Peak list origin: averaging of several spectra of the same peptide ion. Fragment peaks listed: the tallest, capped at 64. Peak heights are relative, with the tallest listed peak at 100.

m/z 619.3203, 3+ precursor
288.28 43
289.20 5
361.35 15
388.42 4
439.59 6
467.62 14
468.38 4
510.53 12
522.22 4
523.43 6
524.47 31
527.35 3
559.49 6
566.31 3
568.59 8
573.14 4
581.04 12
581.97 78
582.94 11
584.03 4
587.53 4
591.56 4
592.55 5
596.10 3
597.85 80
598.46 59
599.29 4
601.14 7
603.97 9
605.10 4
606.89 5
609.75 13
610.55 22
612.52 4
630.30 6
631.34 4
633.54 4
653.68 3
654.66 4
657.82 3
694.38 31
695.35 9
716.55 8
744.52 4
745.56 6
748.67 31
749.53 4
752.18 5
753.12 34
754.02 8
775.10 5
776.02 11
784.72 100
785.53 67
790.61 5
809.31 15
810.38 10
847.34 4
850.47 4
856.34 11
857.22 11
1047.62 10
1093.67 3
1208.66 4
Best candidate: [+144.1021]-TDK[+144.1021]PFGIN[+0.9840]GSM[+15.9949]DLR (prob. 0.99)
Formula: C74[13C]6H130N20[15N]2O26S
Calculated monoisotopic mass: 1854.9389 Da
Intensity explained: 46%
Backbone bonds with an ion: 7 of 13
Residues the ladder does not order: T1-D2, P4-G6, S10-D12, L13-R14
Fragment matches:
288.28 43 y2
289.20 5 ?
361.35 15 b2
388.42 4 ?
439.59 6 ?
467.62 14 b6++
468.38 4 ?
510.53 12 ?
522.22 4 ?
523.43 6 ?
524.47 31 b7++
527.35 3 ?
559.49 6 ?
566.31 3 ?
568.59 8 ?
573.14 4 ?
581.04 12 ?
581.97 78 b8++
582.94 11 ?
584.03 4 ?
587.53 4 ?
591.56 4 ?
592.55 5 ?
596.10 3 ?
597.85 80 ?
598.46 59 ?
599.29 4 ?
601.14 7 ?
603.97 9 ?
605.10 4 ?
606.89 5 ?
609.75 13 ?
610.55 22 b9++
612.52 4 y11++
630.30 6 ?
631.34 4 ?
633.54 4 b3
653.68 3 ?
654.66 4 ?
657.82 3 ?
694.38 31 y6
695.35 9 y6 iso1
716.55 8 ?
744.52 4 ?
745.56 6 ?
748.67 31 y12++
749.53 4 ?
752.18 5 ?
753.12 34 ?
754.02 8 ?
775.10 5 ?
776.02 11 b12-H2O++
784.72 100 b12++
785.53 67 ?
790.61 5 ?
809.31 15 y7
810.38 10 y7 iso1
847.34 4 ?
850.47 4 ?
856.34 11 ?
857.22 11 ?
1047.62 10 b7
1093.67 3 ?
1208.66 4 ?

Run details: Biological source: Arabidopsis thaliana. Ion dissociation was performed by CID. Fragments were measured at unit resolution, so match them within 0.5 m/z.